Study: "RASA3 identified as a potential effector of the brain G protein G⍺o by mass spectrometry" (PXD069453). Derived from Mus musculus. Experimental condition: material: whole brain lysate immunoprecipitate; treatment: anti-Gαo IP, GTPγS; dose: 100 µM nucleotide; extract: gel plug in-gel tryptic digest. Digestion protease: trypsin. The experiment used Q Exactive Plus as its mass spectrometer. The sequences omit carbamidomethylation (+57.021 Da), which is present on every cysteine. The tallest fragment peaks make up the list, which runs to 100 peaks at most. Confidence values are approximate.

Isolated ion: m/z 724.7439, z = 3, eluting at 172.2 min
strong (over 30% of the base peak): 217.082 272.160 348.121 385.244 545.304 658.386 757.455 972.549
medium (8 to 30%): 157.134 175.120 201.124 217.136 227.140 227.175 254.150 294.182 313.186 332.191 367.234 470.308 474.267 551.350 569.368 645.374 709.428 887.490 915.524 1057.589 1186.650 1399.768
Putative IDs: {"SAILLASALCTVGSAVLAAAANK": "probable"}
PTMs: only the fixed ones; Formula: C94H166N26O30S; Monoisotopic mass: 2171.1984 Da; Matched intensity: 63%; Bonds covered: 10 of 22; Protein match: Proton myo-inositol cotransporter (Slc2a13, Q3UHK1); Residues: 138-160; Taxon: Mus musculus; Order not fixed by the main ion series: S1-I3, L5-A6, S7-V12, S14-A15, A21-K23
Peak identities: int. TV at 201.124, int. IL at 227.175, b3-H2O at 254.150, b3 at 272.160, y3 at 332.191, b4-H2O at 367.234, b4 at 385.244, y5 at 474.267, y6 at 545.304, b6-H2O at 551.350, b6 at 569.368, y7 at 658.386, b8-H2O at 709.428, y8 at 757.455, y10 at 915.524, y11 at 972.549